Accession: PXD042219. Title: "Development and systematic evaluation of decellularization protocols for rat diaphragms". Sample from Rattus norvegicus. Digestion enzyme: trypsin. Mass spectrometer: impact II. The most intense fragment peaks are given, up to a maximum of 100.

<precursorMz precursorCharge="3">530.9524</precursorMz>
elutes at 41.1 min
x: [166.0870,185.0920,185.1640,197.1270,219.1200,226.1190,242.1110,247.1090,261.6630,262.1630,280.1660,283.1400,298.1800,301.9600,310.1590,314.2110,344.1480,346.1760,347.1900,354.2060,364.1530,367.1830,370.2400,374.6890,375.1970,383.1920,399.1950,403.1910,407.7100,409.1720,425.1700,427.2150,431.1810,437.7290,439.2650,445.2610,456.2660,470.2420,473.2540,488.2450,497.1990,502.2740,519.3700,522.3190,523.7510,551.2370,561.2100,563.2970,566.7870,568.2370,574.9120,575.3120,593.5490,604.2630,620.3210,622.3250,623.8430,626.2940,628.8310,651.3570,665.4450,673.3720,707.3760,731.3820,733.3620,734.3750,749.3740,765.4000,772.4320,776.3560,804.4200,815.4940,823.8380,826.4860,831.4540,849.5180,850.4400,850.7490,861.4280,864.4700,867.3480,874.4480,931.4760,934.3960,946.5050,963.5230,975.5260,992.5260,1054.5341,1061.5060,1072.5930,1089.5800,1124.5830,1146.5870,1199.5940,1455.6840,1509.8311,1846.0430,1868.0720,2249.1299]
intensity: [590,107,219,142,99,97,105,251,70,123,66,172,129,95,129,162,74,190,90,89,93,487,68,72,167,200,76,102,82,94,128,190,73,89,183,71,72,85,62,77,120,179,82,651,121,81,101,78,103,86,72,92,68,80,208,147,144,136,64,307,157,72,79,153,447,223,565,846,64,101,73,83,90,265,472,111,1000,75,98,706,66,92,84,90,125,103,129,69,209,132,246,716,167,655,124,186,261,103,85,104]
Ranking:
  VM[Oxidation]VVGPQVNEPHIR	99%
Modified residues: oxidation on M2 | Elemental formula: C69H115N21O20S | Calculated mass: 1589.8348 Da | Precursor error: +0.4 ppm | Matched intensity: 28% | Measured neutral mass: 1589.835 Da
Marked peaks:
522.3190 → y4
261.6630 → y4++
651.3570 → y5
765.4000 → y6
864.4700 → y7
992.5260 → y8
1089.5800 → y9
1146.5870 → y10
247.1090 → b2
346.1760 → b3
502.2740 → b5
374.6890 → y6-NH3++
488.2450 → y8-NH3++
219.1200 → a2
283.1400 → internal GPQ